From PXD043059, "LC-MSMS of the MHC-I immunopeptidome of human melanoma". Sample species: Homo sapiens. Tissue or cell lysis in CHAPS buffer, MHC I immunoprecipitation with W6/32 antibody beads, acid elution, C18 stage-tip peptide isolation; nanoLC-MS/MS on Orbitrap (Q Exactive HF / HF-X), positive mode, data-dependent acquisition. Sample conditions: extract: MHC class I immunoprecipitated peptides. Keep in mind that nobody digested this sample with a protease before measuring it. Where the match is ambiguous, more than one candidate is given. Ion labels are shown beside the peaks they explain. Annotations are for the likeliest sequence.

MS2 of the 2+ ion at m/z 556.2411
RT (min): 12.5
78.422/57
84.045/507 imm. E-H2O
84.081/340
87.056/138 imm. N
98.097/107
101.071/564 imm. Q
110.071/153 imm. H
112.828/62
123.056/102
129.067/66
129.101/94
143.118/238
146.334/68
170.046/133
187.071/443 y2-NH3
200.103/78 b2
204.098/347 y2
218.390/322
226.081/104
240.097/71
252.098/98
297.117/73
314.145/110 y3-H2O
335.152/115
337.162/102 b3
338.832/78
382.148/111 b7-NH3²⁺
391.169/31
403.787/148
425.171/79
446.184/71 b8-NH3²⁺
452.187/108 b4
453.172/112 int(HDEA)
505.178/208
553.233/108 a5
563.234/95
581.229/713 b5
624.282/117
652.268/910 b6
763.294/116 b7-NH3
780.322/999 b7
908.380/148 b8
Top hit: AQHDEAQQNA
Assignment confidence: very high
Next best: n/a
Mods: none
Chemical formula: C43H66N16O19
Monoisotopic mass: 1110.4690 Da
Error: -1.2 ppm
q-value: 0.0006
Protein match: Immunoglobulin G-binding protein A (spa, P38507)
Protein positions: 37-46
Neutral mass: 1110.468 Da
Order not shown by the fragments: A1-Q2, N9-A10